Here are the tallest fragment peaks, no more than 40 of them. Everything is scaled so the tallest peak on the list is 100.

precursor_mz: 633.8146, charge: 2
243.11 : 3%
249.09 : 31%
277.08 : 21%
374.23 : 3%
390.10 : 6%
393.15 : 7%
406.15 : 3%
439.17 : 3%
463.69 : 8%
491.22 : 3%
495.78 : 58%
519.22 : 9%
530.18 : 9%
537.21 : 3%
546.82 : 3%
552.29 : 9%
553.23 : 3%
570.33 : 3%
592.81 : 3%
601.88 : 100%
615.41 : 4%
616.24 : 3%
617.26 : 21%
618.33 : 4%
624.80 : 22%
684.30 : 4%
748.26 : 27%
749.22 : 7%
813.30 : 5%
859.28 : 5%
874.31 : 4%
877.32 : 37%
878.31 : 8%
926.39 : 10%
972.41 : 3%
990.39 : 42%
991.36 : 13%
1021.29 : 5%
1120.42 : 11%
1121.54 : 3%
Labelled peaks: 393.15: y3+ | 530.18: y4+ | 617.26: y5+ | 748.26: y6+ | 877.32: y7+ | 439.17: y7++ | 990.39: y8+ | 495.78: y8++ | 552.29: y9++ | 277.08: b2+ | 390.10: b3+ | 519.22: b4+ | 874.31: b7+ | 1021.29: b8+ | 1120.42: b9+ | 859.28: y7-H2O+ | 972.41: y8-H2O+ | 249.09: a2+ | 491.22: a4+ | 624.80: p-H2O++ | 618.33: y5+ isotope | 749.22: y6+ isotope | 878.31: y7+ isotope | 991.36: y8+ isotope | 1121.54: b9+ isotope
Putative peptide: YIIEMSHM[Oxidation]VK
Chance of being right: 99%
PTMs: oxidation on M8
Chemical formula: C56H91N13O16S2
Precursor mass error: -0.1 ppm
Measured neutral mass: 1265.615 Da

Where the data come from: Sample conditions: run type: standard; material: synthetic tryptic peptide pool. How were the spectra acquired? On Orbitrap Fusion ETD, using CID. Fragment m/z values are accurate only to about 0.5. Sample: chemically synthesised peptides.